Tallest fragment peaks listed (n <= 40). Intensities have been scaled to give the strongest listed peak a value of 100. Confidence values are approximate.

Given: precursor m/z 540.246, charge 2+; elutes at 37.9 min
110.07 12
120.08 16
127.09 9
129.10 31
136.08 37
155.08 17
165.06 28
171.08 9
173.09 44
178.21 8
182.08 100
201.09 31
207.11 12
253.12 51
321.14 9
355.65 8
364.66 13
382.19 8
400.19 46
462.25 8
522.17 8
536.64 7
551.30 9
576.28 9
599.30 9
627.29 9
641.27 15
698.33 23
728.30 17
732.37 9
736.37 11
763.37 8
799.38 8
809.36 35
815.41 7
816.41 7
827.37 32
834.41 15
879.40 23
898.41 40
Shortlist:
  AEM(ox)GVHSVAY (prob. 99%)
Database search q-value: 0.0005
Taxon: Homo sapiens
Precursor neutral mass: 1078.477 Da
Identified fragments: 110.07 = H immonium, 136.08 = Y immonium, 173.09 = a2, 182.08 = y1, 201.09 = b2, 253.12 = y2, 321.14 = b6++, 355.65 = b7-H2O++, 364.66 = b7++, 576.28 = y5, 641.27 = b6, 728.30 = b7, 732.37 = y7, 763.37 = b8-CH4SO, 799.38 = a8, 809.36 = b8-H2O, 815.41 = y8-CH4SO, 816.41 = y8-CH4SO isotope, 827.37 = b8, 834.41 = b9-CH4SO, 879.40 = y8, 898.41 = b9

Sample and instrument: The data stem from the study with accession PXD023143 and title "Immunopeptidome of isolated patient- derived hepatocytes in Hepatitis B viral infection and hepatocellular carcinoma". Material from Homo sapiens was analysed. Conditions of this sample: extract: HLA-I bound peptides (immunoprecipitation). Proteolytic digestion was not part of the sample preparation. Spectra were recorded on Orbitrap Fusion Lumos using HCD fragmentation.